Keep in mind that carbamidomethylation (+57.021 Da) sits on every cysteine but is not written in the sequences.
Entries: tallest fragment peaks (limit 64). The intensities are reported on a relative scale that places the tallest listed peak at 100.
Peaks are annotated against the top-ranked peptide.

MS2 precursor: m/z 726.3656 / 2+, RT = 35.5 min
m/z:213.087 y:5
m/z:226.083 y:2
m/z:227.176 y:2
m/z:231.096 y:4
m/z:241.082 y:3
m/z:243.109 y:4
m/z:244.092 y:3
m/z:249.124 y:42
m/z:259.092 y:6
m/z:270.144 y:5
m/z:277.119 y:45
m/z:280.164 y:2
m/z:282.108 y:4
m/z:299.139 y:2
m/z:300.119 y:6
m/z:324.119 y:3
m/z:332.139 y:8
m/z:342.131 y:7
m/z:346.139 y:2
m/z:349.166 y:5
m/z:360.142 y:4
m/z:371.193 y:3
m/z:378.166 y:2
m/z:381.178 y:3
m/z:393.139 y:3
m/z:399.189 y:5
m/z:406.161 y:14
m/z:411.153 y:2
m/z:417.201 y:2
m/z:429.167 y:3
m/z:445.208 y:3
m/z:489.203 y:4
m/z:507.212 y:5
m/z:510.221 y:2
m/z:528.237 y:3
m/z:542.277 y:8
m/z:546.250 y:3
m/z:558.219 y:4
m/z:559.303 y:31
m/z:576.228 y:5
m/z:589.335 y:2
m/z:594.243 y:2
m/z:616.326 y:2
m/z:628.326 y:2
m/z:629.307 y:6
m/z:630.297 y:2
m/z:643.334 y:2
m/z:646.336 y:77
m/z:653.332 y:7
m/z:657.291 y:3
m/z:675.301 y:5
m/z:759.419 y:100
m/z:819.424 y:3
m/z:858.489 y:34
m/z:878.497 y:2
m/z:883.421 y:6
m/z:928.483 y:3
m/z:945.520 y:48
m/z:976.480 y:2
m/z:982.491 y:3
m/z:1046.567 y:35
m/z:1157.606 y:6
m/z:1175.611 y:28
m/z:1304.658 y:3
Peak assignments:
349.166 y2
559.303 y4
646.336 y5
759.419 y6
858.489 y7
945.520 y8
1046.567 y9
1175.611 y10
1304.658 y11
277.119 b2
406.161 b3
507.212 b4
594.243 b5
332.139 y2-NH3
542.277 y4-NH3
628.326 y5-H2O
629.307 y5-NH3
1157.606 y10-H2O
489.203 b4-H2O
576.228 b5-H2O
675.301 b6-H2O
249.124 a2
378.166 a3
213.087 int ET-H2O
231.096 int ET
241.082 int EE-H2O
259.092 int EE
342.131 int EET-H2O
360.142 int EET
417.201 int ETSV
Plausible peptides:
1. FEETSVISPICR[Methyl]	probable, 90%
Mods: methylation on R12 | Chemical formula: C63H102N16O21S | Calculated monoisotopic mass: 1450.7126 Da | Observed mass: 1450.717 Da

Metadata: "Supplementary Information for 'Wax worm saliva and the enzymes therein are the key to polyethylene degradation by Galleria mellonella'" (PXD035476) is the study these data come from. Source organism: Galleria mellonella. Experimental condition: material: saliva; time: larva; medium: beeswax. The digesting enzyme was trypsin. The instrument in this experiment was Q Exactive HF.